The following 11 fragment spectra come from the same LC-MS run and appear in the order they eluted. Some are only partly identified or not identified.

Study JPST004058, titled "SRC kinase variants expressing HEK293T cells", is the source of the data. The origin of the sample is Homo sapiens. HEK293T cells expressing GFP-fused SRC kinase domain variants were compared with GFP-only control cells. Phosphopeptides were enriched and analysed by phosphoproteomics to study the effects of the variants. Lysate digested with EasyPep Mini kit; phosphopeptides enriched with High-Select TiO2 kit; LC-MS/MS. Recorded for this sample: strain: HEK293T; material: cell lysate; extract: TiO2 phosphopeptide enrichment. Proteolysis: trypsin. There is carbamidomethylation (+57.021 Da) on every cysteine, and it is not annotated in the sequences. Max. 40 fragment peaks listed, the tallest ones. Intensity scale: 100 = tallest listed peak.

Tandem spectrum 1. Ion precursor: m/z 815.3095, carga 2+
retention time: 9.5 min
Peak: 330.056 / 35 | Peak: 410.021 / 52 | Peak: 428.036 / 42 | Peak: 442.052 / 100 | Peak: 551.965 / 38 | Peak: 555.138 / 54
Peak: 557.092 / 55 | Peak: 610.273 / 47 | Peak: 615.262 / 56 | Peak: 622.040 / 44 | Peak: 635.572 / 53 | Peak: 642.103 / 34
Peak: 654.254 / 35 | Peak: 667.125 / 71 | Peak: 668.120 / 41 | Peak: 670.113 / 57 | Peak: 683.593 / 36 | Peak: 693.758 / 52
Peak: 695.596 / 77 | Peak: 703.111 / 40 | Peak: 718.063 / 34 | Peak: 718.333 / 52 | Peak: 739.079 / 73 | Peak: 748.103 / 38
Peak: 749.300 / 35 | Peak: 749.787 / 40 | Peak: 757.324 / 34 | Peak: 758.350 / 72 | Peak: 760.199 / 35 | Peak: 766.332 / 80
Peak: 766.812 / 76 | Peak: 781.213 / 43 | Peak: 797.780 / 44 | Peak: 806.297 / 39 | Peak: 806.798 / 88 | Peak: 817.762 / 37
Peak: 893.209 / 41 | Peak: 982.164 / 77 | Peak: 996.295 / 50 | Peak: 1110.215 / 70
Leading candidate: DQHLNNS[Phospho]SSS[Phospho]PQR - 0.15; DQHLNNSS[Phospho]SS[Phospho]PQR - 0.15; DQHLNNSSS[Phospho]S[Phospho]PQR - 0.10; DQHLNNS[Phospho]SS[Phospho]SPQR - 0.05; anything else - 0.55
Too few site-determining ions to place the modification firmly.
Interpreted peaks (top candidate): {"y5": 654.254, "y11++": 693.758, "precursor-H3PO4++": 766.332, "precursor-H2O++": 806.297, "precursor-NH3++": 806.798}

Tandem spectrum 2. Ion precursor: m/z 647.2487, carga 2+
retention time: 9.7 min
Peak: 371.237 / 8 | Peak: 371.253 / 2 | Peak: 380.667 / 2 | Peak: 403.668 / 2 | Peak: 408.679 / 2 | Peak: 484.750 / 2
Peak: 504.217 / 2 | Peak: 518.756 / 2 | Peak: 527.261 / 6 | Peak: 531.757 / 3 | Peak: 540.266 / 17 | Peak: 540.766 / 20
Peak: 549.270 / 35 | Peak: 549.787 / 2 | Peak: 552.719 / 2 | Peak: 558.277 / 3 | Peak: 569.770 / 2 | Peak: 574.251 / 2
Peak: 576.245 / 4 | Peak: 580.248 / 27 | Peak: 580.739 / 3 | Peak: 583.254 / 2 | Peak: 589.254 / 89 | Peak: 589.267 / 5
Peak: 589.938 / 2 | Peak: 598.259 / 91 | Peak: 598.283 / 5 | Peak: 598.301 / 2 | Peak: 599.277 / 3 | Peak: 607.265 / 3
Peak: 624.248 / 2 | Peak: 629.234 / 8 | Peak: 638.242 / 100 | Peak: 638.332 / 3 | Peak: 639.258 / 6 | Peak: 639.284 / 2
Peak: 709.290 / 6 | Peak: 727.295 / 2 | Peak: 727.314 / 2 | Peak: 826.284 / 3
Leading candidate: ES[Phospho]SRDTS[Phospho]PVR - 0.25; ESS[Phospho]RDTS[Phospho]PVR - 0.20; anything else - 0.55
Too few site-determining ions to place the modification firmly.
Interpreted peaks (top candidate): {"y3": 371.237, "y5": 639.284, "precursor-H3PO4++": 598.259, "precursor-H2O++": 638.242}

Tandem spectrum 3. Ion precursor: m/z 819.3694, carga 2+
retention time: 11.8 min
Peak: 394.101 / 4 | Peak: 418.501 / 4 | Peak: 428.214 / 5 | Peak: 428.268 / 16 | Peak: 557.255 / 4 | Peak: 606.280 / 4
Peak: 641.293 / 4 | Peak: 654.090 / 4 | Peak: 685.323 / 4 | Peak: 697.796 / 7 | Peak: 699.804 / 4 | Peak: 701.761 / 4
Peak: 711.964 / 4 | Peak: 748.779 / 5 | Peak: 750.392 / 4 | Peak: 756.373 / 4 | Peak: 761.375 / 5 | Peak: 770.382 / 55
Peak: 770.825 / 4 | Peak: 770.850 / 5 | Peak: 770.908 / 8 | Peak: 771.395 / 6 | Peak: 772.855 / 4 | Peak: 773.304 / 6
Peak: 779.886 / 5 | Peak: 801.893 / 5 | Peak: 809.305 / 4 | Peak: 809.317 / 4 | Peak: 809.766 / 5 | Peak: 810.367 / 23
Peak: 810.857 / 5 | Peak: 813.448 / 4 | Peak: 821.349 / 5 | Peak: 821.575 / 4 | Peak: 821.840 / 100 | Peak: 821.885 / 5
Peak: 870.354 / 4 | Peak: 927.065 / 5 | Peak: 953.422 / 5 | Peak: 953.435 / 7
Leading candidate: EVQAEQPSSSS[Phospho]PRR - 0.65; EVQAEQPSSS[Phospho]SPRR - 0.05; EVQAEQPSS[Phospho]SSPRR - 0.05; EVQAEQPS[Phospho]SSSPRR - 0.05
Too few site-determining ions to place the modification firmly.
Interpreted peaks (top candidate): {"y3": 428.268, "y8": 953.422, "y11++": 641.293, "b4": 428.214, "b5": 557.255, "b6": 685.323, "precursor-H3PO4++": 770.382, "precursor-H2O++": 810.367, "precursor-NH3++": 810.857}

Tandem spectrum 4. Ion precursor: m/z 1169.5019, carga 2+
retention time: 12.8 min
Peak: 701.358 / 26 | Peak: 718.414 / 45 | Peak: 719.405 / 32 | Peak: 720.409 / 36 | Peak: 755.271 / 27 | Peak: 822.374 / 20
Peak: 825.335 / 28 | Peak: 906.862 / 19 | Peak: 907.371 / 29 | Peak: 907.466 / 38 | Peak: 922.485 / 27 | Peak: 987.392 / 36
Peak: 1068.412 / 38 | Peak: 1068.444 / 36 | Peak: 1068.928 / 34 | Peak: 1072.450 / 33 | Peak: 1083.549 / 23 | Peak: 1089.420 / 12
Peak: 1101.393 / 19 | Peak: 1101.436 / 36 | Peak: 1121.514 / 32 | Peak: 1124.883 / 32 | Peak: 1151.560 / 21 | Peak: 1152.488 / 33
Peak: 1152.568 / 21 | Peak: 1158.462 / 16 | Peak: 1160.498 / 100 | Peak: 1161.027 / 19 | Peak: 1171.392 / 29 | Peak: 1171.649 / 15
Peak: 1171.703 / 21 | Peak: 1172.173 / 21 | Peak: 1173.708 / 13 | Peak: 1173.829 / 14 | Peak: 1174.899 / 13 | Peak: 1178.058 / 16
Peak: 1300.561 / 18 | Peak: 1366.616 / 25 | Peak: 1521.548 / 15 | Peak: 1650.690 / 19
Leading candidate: VQQSSESSTSSPS[Phospho]QHEATPGAR - 0.35; VQQSSESSTSS[Phospho]PSQHEATPGAR - 0.15; anything else - 0.50
Too few site-determining ions to place the modification firmly.
Interpreted peaks (top candidate): {"y7": 701.358, "precursor-H2O++": 1160.498}

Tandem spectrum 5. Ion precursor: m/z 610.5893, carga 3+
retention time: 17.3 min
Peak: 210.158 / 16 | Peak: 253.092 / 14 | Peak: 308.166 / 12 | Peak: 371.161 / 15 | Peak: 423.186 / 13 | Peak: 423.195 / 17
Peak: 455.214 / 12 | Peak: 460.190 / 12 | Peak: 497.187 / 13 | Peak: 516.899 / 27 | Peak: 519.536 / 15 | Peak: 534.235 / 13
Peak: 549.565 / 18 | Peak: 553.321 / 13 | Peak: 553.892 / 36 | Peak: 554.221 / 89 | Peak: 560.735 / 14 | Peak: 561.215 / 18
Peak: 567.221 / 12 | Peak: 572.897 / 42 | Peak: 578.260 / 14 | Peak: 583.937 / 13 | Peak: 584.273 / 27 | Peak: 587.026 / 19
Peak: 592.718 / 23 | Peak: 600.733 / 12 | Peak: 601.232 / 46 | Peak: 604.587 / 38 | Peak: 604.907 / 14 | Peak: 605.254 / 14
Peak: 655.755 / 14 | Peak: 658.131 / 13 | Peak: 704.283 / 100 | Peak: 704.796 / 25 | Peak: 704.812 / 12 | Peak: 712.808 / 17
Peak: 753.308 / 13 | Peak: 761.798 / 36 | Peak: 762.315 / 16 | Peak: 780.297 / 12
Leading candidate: LGHDPY[Phospho]RLGHDAY[Phospho]R - 0.90
Interpreted peaks: {"y8++": 534.235, "y9++": 655.755, "y10++": 704.283, "y11++": 761.798, "b3": 308.166, "b4": 423.195, "b7++": 460.190, "y6-H2O": 780.297, "b10-NH3++": 605.254, "precursor-H2O+++": 604.587, "precursor-NH3+++": 604.907, "PY[Phospho]R internal": 497.187}

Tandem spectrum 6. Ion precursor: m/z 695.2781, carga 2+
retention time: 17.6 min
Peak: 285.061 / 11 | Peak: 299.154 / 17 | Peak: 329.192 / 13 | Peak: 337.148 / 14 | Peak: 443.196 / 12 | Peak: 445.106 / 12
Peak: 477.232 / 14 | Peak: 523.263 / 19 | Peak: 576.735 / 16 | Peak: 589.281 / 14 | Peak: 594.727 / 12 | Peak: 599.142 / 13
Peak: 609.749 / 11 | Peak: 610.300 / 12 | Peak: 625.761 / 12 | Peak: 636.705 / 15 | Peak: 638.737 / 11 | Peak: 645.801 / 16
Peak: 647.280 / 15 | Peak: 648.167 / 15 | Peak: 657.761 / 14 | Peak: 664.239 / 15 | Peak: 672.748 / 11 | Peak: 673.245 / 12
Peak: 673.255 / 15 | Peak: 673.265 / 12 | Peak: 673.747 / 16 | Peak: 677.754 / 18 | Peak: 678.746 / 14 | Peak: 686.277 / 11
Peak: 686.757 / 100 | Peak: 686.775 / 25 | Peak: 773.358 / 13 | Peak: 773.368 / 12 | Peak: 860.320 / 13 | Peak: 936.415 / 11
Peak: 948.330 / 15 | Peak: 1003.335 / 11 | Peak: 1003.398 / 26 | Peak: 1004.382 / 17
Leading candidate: RDDPYWS[Phospho]ENK - 0.30; RDDPY[Phospho]WSENK - 0.30; anything else - 0.40
Too few site-determining ions to place the modification firmly.
Interpreted peaks (top candidate): {"y7": 1003.398, "b5": 647.280, "precursor-H2O++": 686.277, "precursor-NH3++": 686.757}

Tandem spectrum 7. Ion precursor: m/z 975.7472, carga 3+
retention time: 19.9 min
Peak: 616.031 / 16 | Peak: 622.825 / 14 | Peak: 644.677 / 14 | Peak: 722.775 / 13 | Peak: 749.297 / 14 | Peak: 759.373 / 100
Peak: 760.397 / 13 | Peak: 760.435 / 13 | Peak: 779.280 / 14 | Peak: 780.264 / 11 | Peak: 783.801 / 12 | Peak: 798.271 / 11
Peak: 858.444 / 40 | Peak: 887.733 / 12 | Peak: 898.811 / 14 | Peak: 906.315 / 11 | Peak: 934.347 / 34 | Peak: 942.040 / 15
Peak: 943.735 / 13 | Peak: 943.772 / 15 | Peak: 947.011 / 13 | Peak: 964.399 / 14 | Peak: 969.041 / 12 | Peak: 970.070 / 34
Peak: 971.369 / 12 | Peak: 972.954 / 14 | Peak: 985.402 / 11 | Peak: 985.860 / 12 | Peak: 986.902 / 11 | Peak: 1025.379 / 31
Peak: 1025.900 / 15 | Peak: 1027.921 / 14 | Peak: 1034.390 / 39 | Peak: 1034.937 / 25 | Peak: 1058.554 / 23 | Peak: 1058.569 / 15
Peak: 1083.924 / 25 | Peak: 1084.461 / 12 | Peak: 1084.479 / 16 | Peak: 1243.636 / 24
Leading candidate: S[Phospho]PS[Phospho]PGPNHTSNSSNASNATVVPQNSSAR - 0.15; S[Phospho]PSPGPNHTSNSS[Phospho]NASNATVVPQNSSAR - 0.05; SPS[Phospho]PGPNHTSNSS[Phospho]NASNATVVPQNSSAR - 0.05; S[Phospho]PSPGPNHTSNS[Phospho]SNASNATVVPQNSSAR - 0.05; anything else - 0.70
Too few site-determining ions to place the modification firmly.
Interpreted peaks (top candidate): {"y7": 759.373, "y8": 858.444, "y10": 1058.554, "y12": 1243.636, "b15++": 798.271, "b17++": 898.811, "b20++": 1034.390, "b21++": 1083.924, "b15-H3PO4++": 749.297, "b20-H3PO4++": 985.402, "b20-H2O++": 1025.379, "b21-H3PO4++": 1034.937, "precursor-NH3+++": 970.070}

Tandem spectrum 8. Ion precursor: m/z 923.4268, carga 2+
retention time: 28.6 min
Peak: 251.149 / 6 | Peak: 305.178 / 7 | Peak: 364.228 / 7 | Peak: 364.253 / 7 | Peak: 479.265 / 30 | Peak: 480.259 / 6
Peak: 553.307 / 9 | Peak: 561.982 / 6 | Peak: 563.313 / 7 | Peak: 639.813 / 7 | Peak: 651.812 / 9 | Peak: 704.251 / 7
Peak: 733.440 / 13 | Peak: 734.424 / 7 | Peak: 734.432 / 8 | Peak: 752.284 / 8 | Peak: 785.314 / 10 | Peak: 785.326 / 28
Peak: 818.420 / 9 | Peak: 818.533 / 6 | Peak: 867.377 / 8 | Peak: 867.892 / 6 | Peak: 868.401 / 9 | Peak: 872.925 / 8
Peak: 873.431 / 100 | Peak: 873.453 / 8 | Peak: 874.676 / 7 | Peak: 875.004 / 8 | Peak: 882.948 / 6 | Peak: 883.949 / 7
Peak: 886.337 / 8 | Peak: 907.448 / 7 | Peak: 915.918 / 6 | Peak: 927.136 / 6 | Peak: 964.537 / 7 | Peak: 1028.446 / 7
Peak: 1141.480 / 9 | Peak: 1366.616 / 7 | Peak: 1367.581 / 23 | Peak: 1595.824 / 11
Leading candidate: IHIDPEIQDGS[Phospho]PTTSR - 0.45; IHIDPEIQDGSPTTS[Phospho]R - 0.20; IHIDPEIQDGSPT[Phospho]TSR - 0.10; IHIDPEIQDGSPTT[Phospho]SR - 0.10
Too few site-determining ions to place the modification firmly.
Interpreted peaks (top candidate): {"y7": 785.314, "y10": 1141.480, "y12": 1367.581, "b2": 251.149, "b3": 364.228, "b4": 479.265}

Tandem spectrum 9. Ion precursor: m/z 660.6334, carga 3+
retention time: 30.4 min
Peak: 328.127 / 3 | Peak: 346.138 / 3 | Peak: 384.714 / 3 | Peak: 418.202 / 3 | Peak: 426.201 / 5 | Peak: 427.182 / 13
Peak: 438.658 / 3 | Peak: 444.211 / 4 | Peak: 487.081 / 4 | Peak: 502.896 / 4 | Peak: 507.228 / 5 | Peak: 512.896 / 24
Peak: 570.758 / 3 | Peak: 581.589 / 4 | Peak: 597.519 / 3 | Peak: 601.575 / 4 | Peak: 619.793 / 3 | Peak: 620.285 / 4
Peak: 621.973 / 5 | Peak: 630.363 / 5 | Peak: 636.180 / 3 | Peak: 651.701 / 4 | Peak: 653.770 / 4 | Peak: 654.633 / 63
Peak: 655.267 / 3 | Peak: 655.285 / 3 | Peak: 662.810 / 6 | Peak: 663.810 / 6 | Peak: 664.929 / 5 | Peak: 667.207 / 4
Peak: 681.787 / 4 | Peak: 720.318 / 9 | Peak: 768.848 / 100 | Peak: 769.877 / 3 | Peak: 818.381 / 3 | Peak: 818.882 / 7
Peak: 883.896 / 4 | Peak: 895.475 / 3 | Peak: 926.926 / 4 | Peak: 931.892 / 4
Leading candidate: QSEVPDSVY[Phospho]QHLVQDR - 0.85; anything else - 0.15
Interpreted peaks: {"y3": 418.202, "y5": 630.363, "y7": 895.475, "y10++": 662.810, "y11++": 720.318, "y12++": 768.848, "y13++": 818.381, "b4": 444.211, "b4-H2O": 426.201, "b4-NH3": 427.182, "precursor-H2O+++": 654.633}

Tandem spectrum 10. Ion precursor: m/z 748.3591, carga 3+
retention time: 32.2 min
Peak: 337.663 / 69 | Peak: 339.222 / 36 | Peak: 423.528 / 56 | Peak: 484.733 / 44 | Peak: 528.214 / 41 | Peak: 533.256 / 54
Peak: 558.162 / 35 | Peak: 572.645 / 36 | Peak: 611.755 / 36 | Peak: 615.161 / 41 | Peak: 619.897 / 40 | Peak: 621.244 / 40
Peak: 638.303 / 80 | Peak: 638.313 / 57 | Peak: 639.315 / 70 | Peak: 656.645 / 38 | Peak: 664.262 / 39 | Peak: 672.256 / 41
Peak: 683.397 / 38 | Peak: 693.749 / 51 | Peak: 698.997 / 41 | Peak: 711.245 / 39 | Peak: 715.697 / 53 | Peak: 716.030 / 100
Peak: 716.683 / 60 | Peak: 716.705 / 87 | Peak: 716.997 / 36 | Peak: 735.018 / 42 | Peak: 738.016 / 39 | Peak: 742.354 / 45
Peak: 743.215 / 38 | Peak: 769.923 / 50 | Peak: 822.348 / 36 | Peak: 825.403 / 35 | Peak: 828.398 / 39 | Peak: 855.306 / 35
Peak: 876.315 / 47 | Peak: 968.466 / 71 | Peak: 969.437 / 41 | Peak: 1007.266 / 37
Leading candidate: RLSSAS[Phospho]TGKPPLSVEDDFEK - 0.25; RLSS[Phospho]ASTGKPPLSVEDDFEK - 0.15; RLS[Phospho]SASTGKPPLSVEDDFEK - 0.15; RLSSAST[Phospho]GKPPLSVEDDFEK - 0.05; anything else - 0.40
Too few site-determining ions to place the modification firmly.
Interpreted peaks (top candidate): {"y11++": 638.313, "b9": 968.466, "b9++": 484.733, "b10++": 533.256, "b8-H2O": 822.348, "precursor-H3PO4+++": 715.697, "precursor-H2O+++": 742.354, "precursor-H3PO4+++ 13C": 716.030}

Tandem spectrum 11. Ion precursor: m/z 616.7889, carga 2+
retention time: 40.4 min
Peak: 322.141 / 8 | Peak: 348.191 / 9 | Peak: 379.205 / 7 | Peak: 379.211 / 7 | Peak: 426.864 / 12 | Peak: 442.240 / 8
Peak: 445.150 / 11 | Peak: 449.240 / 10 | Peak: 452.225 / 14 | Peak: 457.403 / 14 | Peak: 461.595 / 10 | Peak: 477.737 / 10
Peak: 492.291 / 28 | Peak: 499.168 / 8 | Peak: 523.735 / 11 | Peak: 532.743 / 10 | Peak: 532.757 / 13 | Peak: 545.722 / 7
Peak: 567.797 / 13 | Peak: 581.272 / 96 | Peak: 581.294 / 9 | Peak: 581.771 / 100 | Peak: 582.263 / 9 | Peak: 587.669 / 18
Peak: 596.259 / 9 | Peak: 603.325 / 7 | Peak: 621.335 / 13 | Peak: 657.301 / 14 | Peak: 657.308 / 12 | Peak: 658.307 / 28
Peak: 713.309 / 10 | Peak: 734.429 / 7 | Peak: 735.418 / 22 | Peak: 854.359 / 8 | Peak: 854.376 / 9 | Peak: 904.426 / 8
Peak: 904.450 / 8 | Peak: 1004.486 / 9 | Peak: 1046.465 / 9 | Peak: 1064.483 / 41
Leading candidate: APSY[Phospho]IEIFGR - 0.99
Interpreted peaks: {"y3": 379.211, "y4": 492.291, "y5": 621.335, "y6": 734.429, "y8": 1064.483, "y8++": 532.743, "y9++": 581.272, "b4": 499.168, "b7": 854.376, "y5-H2O": 603.325, "y8-H2O": 1046.465, "y8-H2O++": 523.735, "precursor-H3PO4++": 567.797, "y9++ 13C": 581.771}